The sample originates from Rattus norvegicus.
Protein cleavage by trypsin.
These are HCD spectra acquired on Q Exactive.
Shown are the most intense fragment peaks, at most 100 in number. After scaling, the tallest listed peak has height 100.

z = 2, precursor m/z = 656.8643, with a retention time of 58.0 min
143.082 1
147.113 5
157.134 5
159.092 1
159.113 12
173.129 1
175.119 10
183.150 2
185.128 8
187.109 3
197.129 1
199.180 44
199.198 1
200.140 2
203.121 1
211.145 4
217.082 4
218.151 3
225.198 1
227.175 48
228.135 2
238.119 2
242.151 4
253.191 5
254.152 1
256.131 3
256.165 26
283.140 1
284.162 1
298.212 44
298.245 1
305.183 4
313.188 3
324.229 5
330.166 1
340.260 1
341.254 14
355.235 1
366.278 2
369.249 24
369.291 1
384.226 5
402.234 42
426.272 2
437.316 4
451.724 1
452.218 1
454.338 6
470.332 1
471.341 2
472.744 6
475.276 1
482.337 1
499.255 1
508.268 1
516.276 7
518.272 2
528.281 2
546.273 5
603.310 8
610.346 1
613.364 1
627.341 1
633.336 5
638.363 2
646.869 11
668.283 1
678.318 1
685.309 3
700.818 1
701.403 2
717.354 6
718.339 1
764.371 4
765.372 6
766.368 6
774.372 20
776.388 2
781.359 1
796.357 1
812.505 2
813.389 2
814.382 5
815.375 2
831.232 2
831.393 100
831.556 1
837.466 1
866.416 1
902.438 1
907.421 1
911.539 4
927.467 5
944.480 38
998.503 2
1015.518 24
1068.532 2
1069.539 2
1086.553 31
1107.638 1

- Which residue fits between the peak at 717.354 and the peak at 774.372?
  Gap of 57.018 observed, consistent with residue mass 57.021 for glycine (G).

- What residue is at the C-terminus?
  Lysine, symbol K.

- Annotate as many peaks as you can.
  y1 147.11 | y2 218.15 | y3 305.18 | y4 402.23 | y5 516.28 | y6 603.31 | y7 717.35 | y8 774.37 | y9 831.39 | y10 944.48 | y10^2+ 472.74 | y11 1015.52 | y11^2+ 508.27 | y12 1086.55 | b2 227.18 | b3 298.21 | b4 369.25 | b5 482.34 | y2-18 200.14 | y4-18 384.23 | y5-17 499.26 | y9-18 813.39 | y11-17 998.50 | y12-18 1068.53 | y12-17 1069.54 | a2 199.18 | a4 341.25 | a5 454.34 | internal AA 143.08 | internal LA-28 157.13 | internal LA 185.13 | internal LGG 228.14 | internal PSA-18 238.12 | internal ALG 242.15 | internal PSA 256.13 | internal LAA 256.17 | internal AALG 313.19

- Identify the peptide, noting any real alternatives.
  {"LLAALGGNSNPSAK": "firm, 99%"}

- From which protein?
  Large ribosomal subunit protein P2 (Rplp2, P02401), residues 8 to 21 (not unique: other genes encoding it, 2).

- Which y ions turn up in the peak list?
  y1, y2, y3, y4, y5, y6, y7, y8, y9, y10, y11 and y12.

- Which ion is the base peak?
  The peak at m/z 831.393 is the ion y9, which here means the last 9 residues (GGNSNPSAK), charge 1+.